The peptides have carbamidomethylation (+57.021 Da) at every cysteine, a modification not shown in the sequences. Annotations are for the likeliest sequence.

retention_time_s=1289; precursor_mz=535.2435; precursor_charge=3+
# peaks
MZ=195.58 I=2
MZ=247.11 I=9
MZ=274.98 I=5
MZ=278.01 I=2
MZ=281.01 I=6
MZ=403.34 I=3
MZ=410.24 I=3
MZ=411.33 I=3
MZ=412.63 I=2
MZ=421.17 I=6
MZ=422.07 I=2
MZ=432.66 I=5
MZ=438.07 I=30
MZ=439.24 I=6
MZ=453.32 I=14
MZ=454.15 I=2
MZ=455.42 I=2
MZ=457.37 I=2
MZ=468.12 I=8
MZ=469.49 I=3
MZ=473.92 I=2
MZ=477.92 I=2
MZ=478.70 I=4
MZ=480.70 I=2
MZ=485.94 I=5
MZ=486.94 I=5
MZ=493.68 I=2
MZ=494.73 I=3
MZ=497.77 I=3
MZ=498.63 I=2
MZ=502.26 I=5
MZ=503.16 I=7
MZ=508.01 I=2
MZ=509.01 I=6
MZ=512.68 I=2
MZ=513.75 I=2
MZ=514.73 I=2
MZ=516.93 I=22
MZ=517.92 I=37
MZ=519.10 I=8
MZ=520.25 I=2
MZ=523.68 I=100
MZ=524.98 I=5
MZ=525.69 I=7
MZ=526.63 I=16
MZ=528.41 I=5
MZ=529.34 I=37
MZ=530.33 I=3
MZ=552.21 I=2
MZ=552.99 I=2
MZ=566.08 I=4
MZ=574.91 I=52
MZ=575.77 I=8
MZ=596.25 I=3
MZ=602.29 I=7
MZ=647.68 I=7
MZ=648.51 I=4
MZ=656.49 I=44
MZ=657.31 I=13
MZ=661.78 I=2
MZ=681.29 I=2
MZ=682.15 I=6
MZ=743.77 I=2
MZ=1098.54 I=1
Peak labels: 453.32 is y8(2+) | 517.92 is y9(2+) | 574.91 is y10(2+) | 656.49 is y11(2+) | 682.15 is b5-17 | 438.07 is y11(3+) or b3-18 | 529.34 is parent-18(3+)
Sequence: EYYNETDEAVN(deam)KK
P(correct): 0.95
Alternative assignments: none found
Molecular formula: C69H102N16O28 | Mass error: +2.3 ppm | Matched intensity: 38% | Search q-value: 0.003 | Precursor neutral mass: 1602.709 Da | Order taken from the database: E1-Y2, T6-K13

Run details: Derived from Eubacterium limosum. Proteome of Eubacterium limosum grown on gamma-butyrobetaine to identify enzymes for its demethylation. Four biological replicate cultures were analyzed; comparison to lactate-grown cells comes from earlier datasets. Conditions of this sample: strain: ATCC 8486; genome: CP019962.1; material: cells; treatment: gamma-butyrobetaine as growth substrate; dose: 50 mM; medium: defined anaerobic low salt medium. Peptides were generated by digestion with trypsin. Instrument used: Orbitrap Fusion. Fragments were measured at unit resolution, so match them within 0.5 m/z.